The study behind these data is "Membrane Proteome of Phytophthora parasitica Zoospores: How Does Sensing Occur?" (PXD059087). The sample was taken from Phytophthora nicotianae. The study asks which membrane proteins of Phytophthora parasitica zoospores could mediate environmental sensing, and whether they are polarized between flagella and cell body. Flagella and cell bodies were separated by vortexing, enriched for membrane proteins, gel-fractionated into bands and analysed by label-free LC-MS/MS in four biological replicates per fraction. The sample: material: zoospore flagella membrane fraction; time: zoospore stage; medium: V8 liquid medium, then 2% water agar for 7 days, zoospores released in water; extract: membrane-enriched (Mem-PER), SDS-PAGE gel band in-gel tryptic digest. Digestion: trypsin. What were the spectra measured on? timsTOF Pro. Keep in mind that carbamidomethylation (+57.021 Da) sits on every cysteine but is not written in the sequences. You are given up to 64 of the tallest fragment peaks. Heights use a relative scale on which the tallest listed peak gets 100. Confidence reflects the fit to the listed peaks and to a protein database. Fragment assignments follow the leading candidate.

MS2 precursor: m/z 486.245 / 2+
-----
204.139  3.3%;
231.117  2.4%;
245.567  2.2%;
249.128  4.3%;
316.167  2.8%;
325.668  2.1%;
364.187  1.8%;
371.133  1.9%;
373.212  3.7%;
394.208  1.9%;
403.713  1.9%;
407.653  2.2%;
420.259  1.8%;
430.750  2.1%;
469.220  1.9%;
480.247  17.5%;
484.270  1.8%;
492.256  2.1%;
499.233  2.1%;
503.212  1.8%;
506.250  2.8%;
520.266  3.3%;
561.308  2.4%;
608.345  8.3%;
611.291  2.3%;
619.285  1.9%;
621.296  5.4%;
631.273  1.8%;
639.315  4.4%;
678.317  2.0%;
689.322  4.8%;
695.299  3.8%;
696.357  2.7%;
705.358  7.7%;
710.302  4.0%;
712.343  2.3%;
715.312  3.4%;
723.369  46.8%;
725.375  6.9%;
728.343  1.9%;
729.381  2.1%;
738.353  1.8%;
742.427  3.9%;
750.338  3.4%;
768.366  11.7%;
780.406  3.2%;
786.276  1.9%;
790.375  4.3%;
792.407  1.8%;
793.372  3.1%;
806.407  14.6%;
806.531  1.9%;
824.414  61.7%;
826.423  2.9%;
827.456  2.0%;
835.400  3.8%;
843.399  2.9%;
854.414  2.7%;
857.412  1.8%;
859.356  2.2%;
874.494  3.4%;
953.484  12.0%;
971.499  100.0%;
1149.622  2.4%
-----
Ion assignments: 231.117 -> b(2)-H2O, 249.128 -> b(2), 403.713 -> y(7)-H2O 2+, 480.247 -> y(4), 608.345 -> y(5), 621.296 -> b(5)-H2O, 639.315 -> b(5), 705.358 -> y(6)-H2O, 723.369 -> y(6), 750.338 -> b(6)-H2O, 768.366 -> b(6), 806.407 -> y(7)-H2O, 824.414 -> y(7)
Proposed peptide: FTDKFEGK - very high, 99%
PTMs: none
Cleavages seen: 6 of 7
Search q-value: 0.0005
Measured neutral mass: 970.475 Da
Order not fixed by the main ion series: G7-K8